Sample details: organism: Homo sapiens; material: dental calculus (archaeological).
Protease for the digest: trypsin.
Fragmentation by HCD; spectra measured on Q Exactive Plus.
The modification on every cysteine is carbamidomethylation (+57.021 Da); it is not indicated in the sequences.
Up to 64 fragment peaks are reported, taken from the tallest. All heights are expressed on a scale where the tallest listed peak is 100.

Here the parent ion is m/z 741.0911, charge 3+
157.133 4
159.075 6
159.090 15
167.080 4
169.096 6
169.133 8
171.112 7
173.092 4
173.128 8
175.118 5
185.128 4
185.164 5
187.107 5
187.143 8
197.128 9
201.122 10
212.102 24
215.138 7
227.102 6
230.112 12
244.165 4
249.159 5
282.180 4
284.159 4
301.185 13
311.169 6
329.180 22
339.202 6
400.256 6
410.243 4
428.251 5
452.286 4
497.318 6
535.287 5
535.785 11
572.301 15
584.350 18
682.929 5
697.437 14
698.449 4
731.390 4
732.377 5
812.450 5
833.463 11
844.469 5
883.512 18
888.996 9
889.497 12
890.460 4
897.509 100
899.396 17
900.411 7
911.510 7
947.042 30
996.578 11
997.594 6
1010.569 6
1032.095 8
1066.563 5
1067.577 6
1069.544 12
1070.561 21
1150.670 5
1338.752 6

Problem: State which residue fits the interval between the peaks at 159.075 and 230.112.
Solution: The match is alanine (A): gap 71.037, residue mass 71.037.

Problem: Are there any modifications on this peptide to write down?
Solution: Negative.

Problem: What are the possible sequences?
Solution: GTAVVPGVRYAPAVWISPRPK
Assignment confidence: 99%

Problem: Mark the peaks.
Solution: y16^2 at 897.509, y17^2 at 947.042, b3-H2O at 212.102, b4 at 329.180, y5 at 584.350, y7 at 883.512, immonium W at 159.090, y6 at 697.437, a4 at 301.185, b3 at 230.112, y16-NH3^2+i at 889.497, y18^2 at 996.578, internal IS at 201.122, y16-NH3^2 at 888.996, internal VP at 197.128, internal VP-CO at 169.133, y19^2 at 1032.095, internal IS-CO at 173.128, internal AV at 171.112, y4 at 497.318, b4-H2O at 311.169, b14 at 1338.752, b2 at 159.075, internal APAV at 339.202, a5 at 400.256, internal AP at 169.096, y10 at 1150.670, y4^2 at 249.159, b5 at 428.251, y2 at 244.165, internal TA at 173.092

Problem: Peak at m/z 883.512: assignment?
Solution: The m/z 883.512 peak is y7, meaning the last 7 residues (WISPRPK), charge 1+.